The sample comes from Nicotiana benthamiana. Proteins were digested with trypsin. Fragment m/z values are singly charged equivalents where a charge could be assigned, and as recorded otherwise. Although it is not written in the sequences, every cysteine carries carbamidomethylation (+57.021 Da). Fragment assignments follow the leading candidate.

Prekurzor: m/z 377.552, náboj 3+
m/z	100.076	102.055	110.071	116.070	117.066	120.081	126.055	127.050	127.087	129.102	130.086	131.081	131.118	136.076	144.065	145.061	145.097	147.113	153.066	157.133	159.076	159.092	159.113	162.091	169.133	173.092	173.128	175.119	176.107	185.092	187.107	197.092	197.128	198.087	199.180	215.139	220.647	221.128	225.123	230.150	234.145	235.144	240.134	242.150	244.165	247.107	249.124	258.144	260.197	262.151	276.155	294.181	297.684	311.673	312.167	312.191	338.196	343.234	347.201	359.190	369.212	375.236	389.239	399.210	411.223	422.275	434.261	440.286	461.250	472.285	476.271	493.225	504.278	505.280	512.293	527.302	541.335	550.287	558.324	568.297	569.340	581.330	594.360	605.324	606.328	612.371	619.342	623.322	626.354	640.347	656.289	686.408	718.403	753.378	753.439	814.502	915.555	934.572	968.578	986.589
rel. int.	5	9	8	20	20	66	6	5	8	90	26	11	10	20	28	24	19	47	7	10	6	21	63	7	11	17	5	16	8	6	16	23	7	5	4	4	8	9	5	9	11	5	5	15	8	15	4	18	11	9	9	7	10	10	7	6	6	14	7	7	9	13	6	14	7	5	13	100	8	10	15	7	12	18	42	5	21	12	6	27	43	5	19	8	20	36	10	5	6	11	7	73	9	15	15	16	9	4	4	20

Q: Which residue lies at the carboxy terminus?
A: The residue is lysine (K).

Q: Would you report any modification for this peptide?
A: None.

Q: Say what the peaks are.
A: imm E (102.055) | a2 (117.066) | b2-18 (127.050) | y1-18 (129.102) | y1-17 (130.086) | b2 (145.061) | y1 (147.113) | b3-18 (198.087) | y2-18 (258.144) | y2 (276.155) | y3 (389.239) | y4 (476.271) | y6 (686.408) | y7 (814.502) | y8 (915.555) | y9-18 (968.578) | y9 (986.589)

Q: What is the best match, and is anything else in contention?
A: GSATKPLSIEK - 99%